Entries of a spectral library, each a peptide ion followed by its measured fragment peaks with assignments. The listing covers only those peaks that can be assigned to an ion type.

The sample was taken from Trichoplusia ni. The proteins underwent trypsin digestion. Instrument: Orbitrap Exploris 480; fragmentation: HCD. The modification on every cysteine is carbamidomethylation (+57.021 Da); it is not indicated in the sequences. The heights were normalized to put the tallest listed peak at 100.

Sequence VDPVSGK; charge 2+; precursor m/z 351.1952
129.102   16 y1-H2O
147.113   17 y1
169.134   26 int(PV-CO)
187.107   65 a2
197.128   7 int(PV)
204.134   12 y2
213.087   8 int(DP)
215.102   30 b2
244.147   59 y5^2+
284.161   11 a3
291.166   85 y3
390.235   21 y4
487.287   100 y5
602.315   19 y6
Assignment confidence: 99%